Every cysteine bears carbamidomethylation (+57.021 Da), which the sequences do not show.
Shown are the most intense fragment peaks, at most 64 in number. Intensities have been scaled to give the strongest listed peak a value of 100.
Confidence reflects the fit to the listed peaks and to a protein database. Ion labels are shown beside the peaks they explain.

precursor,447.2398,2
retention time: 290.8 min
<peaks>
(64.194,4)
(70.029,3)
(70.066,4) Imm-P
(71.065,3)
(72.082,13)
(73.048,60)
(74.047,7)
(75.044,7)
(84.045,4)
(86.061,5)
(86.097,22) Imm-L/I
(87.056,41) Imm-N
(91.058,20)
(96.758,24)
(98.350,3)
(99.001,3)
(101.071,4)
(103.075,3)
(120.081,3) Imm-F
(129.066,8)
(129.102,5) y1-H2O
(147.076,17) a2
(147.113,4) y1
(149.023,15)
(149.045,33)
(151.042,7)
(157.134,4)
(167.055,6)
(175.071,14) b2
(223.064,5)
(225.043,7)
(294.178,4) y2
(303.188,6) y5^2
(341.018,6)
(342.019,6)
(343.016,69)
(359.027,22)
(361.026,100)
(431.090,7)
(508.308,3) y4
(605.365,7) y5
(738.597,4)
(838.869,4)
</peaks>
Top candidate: SSNPITFK (good)
PTMs: none | Calculated mass: 892.4654 Da | Matched intensity: 22% | Backbone bonds with an ion: 5 of 7 | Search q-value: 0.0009

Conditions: The sample analysed here came from Trichoplax sp. H2. Conditions of this sample: material: whole animals. The proteins were cleaved with trypsin. Measured on Q Exactive (HCD).